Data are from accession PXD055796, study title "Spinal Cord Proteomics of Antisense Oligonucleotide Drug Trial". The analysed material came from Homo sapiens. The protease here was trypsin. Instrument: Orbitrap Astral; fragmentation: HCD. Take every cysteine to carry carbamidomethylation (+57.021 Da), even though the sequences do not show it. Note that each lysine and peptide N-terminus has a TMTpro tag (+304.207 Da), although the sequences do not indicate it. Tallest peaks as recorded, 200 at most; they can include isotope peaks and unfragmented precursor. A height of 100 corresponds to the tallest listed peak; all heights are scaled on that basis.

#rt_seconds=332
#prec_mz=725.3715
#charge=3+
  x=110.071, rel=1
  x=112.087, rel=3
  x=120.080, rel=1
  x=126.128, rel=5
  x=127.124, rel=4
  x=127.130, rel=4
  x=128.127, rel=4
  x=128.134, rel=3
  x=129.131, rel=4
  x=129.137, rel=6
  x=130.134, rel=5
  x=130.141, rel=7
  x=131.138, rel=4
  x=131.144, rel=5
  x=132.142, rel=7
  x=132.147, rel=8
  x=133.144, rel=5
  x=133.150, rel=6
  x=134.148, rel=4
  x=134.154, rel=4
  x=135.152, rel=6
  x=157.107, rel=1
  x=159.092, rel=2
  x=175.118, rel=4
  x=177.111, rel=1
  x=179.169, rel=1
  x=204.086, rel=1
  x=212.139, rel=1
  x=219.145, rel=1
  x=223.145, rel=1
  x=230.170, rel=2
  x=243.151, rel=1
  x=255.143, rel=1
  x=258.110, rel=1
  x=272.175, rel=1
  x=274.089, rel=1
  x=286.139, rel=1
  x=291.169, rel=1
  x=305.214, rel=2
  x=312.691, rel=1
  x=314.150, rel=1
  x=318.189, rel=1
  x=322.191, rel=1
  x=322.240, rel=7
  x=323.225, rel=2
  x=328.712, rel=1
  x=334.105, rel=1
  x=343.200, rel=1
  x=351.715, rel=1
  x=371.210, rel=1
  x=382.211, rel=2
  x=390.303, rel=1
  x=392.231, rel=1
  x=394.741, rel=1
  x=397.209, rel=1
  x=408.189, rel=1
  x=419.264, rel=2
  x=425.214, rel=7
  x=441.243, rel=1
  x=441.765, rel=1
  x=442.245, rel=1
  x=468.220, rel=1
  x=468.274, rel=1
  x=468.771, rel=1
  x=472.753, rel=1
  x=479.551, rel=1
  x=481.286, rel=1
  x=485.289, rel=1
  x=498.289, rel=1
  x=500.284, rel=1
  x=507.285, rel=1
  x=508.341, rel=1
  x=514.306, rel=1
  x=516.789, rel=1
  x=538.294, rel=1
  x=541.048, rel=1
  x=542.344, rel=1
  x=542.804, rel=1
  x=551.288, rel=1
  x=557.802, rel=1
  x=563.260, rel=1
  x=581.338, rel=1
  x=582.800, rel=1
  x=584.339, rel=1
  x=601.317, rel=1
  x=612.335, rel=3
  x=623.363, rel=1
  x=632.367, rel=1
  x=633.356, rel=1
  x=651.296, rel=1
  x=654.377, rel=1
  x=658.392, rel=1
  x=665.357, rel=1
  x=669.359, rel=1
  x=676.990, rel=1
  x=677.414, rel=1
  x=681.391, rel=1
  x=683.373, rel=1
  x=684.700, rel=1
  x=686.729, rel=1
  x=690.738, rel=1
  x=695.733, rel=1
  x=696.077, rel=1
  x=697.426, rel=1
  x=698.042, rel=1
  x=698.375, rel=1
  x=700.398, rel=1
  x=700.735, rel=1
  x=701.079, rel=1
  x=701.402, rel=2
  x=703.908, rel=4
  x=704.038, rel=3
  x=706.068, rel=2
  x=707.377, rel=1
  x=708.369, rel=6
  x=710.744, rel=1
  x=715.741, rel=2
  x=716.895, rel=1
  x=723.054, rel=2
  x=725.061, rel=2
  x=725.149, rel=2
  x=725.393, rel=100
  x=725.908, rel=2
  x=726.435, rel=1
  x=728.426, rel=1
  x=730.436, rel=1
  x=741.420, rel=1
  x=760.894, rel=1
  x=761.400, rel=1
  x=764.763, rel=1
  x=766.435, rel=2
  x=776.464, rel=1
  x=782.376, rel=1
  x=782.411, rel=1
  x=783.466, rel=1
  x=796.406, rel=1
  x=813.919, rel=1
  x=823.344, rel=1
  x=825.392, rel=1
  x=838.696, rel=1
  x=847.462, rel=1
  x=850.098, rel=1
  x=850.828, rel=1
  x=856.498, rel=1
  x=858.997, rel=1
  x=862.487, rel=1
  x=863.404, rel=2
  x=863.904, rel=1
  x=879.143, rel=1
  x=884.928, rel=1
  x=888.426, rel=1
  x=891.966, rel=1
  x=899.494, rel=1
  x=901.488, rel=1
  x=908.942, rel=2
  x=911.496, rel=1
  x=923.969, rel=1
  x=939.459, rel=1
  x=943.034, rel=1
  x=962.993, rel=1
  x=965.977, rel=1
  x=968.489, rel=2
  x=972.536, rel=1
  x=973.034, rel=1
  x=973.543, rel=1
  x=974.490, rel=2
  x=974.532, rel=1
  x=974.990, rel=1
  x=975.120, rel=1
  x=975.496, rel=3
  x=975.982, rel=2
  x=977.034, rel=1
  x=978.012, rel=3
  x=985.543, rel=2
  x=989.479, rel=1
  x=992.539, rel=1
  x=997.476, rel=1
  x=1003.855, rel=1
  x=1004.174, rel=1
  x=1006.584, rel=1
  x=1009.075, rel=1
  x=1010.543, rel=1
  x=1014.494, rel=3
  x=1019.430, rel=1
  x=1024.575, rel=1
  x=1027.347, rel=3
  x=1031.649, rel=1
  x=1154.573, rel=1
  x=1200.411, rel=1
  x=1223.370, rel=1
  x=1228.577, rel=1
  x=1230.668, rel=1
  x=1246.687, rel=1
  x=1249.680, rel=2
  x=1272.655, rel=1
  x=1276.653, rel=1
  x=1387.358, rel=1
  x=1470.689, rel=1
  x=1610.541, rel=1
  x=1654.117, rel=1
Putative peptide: SYVSSGEMM[Oxidation]VGGLAPGRR
Confidence: toss-up, 45%
Could also be: SYVSSGEM[Oxidation]MVGGLAPGRR (toss-up, 45%)
The doubt is over which residue is modified.
Neutral mass: 2173.093 Da
Assignments for the first candidate: 112.087 imm. R-NH3, 126.128 reporter ion, 127.124 reporter ion, 127.130 reporter ion, 128.127 reporter ion, 128.134 reporter ion, 129.131 reporter ion, 129.137 reporter ion, 130.134 reporter ion, 130.141 reporter ion, 131.138 reporter ion, 131.144 reporter ion, 132.142 reporter ion, 132.147 reporter ion, 133.144 reporter ion, 133.150 reporter ion, 134.148 reporter ion, 134.154 reporter ion, 135.152 reporter ion, 157.107 y1-H2O, 175.118 y1, 243.151 y4²⁺, 305.214 whole tag, 371.210 y3-NH3, 392.231 y8²⁺, 441.765 y9²⁺, 468.274 y4-NH3, 485.289 y4, 654.377 b3, 704.038 prec-CH4SO³⁺, 741.420 b4, 766.435 y8-NH3, 783.466 y8, 1014.494 b7, 1228.577 b9-CH4SO